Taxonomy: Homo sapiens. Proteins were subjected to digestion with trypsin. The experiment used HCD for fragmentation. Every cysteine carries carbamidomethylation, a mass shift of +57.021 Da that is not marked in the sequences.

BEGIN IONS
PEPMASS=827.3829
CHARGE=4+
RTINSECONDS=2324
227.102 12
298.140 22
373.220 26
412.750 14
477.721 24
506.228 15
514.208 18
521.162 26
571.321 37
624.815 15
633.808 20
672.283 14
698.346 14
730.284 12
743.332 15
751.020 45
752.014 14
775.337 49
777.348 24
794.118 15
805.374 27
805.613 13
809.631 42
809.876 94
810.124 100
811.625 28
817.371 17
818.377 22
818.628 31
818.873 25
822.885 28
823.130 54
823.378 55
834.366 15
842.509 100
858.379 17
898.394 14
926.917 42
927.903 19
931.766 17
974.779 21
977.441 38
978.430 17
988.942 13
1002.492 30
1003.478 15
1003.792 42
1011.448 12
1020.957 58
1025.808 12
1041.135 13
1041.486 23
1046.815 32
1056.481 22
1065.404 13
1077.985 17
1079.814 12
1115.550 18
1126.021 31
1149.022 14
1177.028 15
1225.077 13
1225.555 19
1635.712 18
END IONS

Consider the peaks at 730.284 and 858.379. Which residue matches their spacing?
The gap is 128.095, which matches lysine (K), residue mass 128.095.

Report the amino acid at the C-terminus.
K (lysine).

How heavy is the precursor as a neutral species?
In daltons, 3305.502, from (m/z − 1.00728) × 4.

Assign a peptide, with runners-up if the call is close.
{"APESESEKPTPLSTGQGNRAEEGPNASSGFM[+15.9949]K": 0.99}

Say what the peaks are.
* 227.102 = int(PE)
* 298.140 = b3
* 477.721 = y9 2+
* 506.228 = y10 2+
* 514.208 = b5
* 624.815 = b12-H2O 2+
* 633.808 = b12 2+
* 730.284 = b7
* 743.332 = y7
* 751.020 = y22 3+
* 817.371 = b24 3+
* 822.885 = prec-H2O 4+
* 823.130 = prec-NH3 4+
* 823.378 = prec-NH3 4+ iso1
* 834.366 = y16 2+
* 858.379 = b8
* 898.394 = y17 2+
* 926.917 = y18 2+
* 931.766 = y27 3+
* 974.779 = y28 3+
* 977.441 = y19 2+
* 1003.792 = y29 3+
* 1011.448 = y10
* 1020.957 = y20 2+
* 1046.815 = y30 3+
* 1056.481 = b10
* 1126.021 = y22 2+
* 1177.028 = b23 2+
* 1225.077 = y24 2+
* 1225.555 = b24 2+

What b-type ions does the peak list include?
b3, b5, b7, b8, b10, b12, b23 and b24.

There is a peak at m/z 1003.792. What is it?
The annotation at m/z 1003.792 is y29 3+, which stands for the last 29 residues (SESEKPTPLSTGQGNRAEEGPNASSGFMK), charge 3+.